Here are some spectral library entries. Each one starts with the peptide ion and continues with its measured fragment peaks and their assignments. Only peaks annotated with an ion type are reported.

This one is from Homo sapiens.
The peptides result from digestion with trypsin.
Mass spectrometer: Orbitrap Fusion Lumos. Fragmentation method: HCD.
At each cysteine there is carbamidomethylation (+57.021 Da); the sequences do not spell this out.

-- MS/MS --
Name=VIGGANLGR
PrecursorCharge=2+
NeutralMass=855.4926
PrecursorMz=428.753
mass       I(rel)     annotation
86.097     613        imm. L/I
158.093    33         y1-NH3
175.119    171        y1
185.165    566        a2
186.088    35         int(GGA)
213.160    93         b2
587.326    60         y6
627.322    33         y7-NH3
644.348    999        y7
757.431    97         y8
Confidence: 0.98

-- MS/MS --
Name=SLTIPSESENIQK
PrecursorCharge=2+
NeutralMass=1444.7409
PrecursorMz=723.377
mass       I(rel)     annotation
129.102    41         y1-H2O
130.086    27         y1-NH3
147.113    51         y1
173.129    245        a2
183.113    21         b2-H2O
185.092    34         int(PS)
187.144    127        int(LT-CO)
197.129    42         int(LT-H2O)
201.123    275        b2
215.139    47         int(LT)
242.150    38         int(IQ)
258.145    61         y2-NH3
275.172    26         y2
284.161    717        b3-H2O
302.171    479        b3
397.245    180        b4-H2O
444.208    21         int(SENI)
502.299    59         y4
516.254    215        y9^2+
516.756    224        y9^2+ M+1
530.210    23         int(PSESE)
631.340    24         y5
644.253    70         int(PSESEN)
718.371    48         y6
847.416    25         y7
934.447    73         y8
1013.489   41         y9-H2O
1031.500   990        y9
1032.503   999        y9 M+1
1144.579   42         y10
1245.629   37         y11
1246.632   54         y11 M+1
Confidence: 0.99

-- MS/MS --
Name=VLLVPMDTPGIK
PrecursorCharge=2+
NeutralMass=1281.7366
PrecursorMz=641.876
mass       I(rel)     annotation
185.165    255        a2
213.160    551        b2
227.175    34         int(LL)
326.244    485        b3
344.127    13         int(PMD)
397.317    52         a4
414.271    183        y4
425.312    35         b4
429.723    185        y8^2+
445.175    28         int(PMDT)
479.257    17         y9^2+
515.319    74         y5
630.346    40         y6
761.385    36         y7
840.429    35         y8-H2O
858.439    999        y8
957.506    122        y9
1070.589   124        y10
Confidence: 0.99

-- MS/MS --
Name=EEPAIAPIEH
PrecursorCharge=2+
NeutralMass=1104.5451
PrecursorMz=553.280
mass       I(rel)     annotation
84.045     187        imm. E-H2O
86.097     919        imm. L/I
102.055    210        a1
110.072    257        imm. H
141.102    532        int(PA-CO)
156.077    685        y1
157.134    401        int(AI-CO)
169.097    952        int(PA)
183.149    93         int(PI-CO)
185.129    287        int(AI)
211.145    110        int(PI)
215.139    457        int(IE-CO)
231.098    508        a2
241.082    233        b2-H2O
243.134    275        int(IE)
256.166    176        int(AIA)
259.093    287        b2
267.109    192        y2-H2O
282.182    554        int(PAI)
285.120    327        y2
338.135    294        b3-H2O
340.187    210        int(PIE)
353.219    234        int(PAIA)
398.204    86         y3
409.172    225        b4-H2O
411.225    168        int(EPAI)
424.238    769        y8^2+
495.257    999        y4
548.283    85         y5-H2O
566.294    813        y5
679.378    467        y6
750.415    323        y7
847.465    314        y8
848.469    330        y8 M+1
Confidence: 0.99

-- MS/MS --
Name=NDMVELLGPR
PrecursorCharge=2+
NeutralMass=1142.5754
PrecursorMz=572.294
mass       I(rel)     annotation
84.044     139        imm. E-H2O
86.096     935        imm. L/I
88.039     98         imm. D
104.053    196        imm. M
175.119    149        y1
202.082    166        a2
212.066    134        b2-H2O
230.077    635        b2
329.193    306        y3
361.117    600        b3
442.277    262        y4
555.358    292        y5
684.403    999        y6
783.471    839        y7
914.511    564        y8
Confidence: 0.99

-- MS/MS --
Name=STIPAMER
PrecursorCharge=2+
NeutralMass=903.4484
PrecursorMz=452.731
mass       I(rel)     annotation
86.097     646        imm. L/I
104.053    10         imm. M
141.102    29         int(PA-CO)
158.093    12         y1-NH3
161.092    64         a2
169.097    47         int(PA)
171.077    99         b2-H2O
175.119    144        y1
189.087    104        b2
261.091    11         int(ME)
284.161    107        b3-H2O
287.136    11         y2-NH3
300.138    17         int(PAM)
302.150    292        y5^2+
304.162    12         y2
358.692    11         y6^2+
418.176    16         y3-NH3
429.181    17         int(PAME)
435.203    61         y3
506.240    129        y4
585.283    12         y5-H2O
586.266    49         y5-NH3
603.293    999        y5
716.377    81         y6
Confidence: 0.99